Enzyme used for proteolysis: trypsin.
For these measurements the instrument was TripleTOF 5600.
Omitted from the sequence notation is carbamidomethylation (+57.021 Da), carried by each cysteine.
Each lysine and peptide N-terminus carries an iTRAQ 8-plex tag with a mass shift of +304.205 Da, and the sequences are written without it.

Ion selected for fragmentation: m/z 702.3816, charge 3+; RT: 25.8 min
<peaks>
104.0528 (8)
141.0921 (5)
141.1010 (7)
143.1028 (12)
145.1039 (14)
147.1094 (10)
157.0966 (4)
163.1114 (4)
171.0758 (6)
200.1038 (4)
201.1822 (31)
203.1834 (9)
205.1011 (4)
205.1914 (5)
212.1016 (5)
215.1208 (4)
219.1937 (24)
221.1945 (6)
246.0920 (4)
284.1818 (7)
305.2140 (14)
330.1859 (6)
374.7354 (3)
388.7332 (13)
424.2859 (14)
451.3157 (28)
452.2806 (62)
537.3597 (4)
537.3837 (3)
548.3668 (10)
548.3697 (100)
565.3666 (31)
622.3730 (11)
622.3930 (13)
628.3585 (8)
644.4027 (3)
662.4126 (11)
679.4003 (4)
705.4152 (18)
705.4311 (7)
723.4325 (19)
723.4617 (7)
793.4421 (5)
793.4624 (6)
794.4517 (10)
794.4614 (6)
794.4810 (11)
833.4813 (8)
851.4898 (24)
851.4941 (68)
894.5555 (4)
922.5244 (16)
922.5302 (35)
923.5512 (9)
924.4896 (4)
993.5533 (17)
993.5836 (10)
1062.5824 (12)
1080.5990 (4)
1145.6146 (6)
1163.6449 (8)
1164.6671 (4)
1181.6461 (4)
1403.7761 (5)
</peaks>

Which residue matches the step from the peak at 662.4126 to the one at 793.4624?
The distance between the peaks is 131.0498, which fits the residue mass of methionine (M), 131.0405.

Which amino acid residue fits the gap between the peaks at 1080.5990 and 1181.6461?
A gap of 101.0471 fits threonine (T), residue mass 101.0477.

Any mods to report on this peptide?
No modification to report.

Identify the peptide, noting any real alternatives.
1. FIGTAGAASTMMNPK	0.99

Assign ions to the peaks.
y1 = 451.3157, y2 = 548.3697, y3 = 662.4126, y4 = 793.4624, y5 = 924.4896, b1 = 452.2806, b2 = 565.3666, b3 = 622.3930, b4 = 723.4325, b5 = 794.4810, b6 = 851.4941, b7 = 922.5302, b8 = 993.5533, b9 = 1080.5990, b10 = 1181.6461, y3-H2O = 644.4027, b4-H2O = 705.4311, b6-H2O = 833.4813, b9-H2O = 1062.5824, b10-H2O = 1163.6449, a1 = 424.2859, internal AGA = 200.1038, internal NP = 212.1016, internal MN = 246.0920, immonium M = 104.0528, cleaved tag = 305.2140